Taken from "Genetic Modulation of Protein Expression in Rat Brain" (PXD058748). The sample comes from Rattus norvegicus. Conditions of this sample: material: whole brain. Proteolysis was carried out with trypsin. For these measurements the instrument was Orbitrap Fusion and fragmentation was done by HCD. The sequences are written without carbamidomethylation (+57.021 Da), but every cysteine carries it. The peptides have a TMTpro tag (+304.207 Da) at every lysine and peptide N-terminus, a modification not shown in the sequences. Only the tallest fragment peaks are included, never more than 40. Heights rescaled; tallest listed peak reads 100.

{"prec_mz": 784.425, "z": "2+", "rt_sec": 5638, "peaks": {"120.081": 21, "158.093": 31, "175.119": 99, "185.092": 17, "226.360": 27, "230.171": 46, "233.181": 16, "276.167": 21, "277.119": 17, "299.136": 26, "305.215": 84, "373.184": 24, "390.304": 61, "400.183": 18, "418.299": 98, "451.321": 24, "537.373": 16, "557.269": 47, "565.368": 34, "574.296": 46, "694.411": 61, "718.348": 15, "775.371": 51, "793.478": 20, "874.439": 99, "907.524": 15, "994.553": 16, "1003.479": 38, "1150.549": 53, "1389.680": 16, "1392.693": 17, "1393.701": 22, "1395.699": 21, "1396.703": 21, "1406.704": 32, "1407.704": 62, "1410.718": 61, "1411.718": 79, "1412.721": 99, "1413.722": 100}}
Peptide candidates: {"LFEVGGSPSNTR": "99%"}
Intensity explained: 61%
Cleavages seen: 9 of 11
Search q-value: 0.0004
Neutral mass: 1566.835 Da
Ion assignments: 175.119 y1; 276.167 y2; 574.296 y5; 718.348 y7; 775.371 y8; 874.439 y9; 1003.479 y10; 1150.549 y11; 418.299 b1; 565.368 b2; 694.411 b3; 793.478 b4; 907.524 b6; 994.553 b7; 158.093 y1-NH3; 373.184 y3-NH3; 557.269 y5-NH3; 390.304 a1; 537.373 a2; 185.092 internal SP; 277.119 internal FE; 299.136 internal PSN; 400.183 internal PSNT; 120.081 F immonium; 305.215 whole tag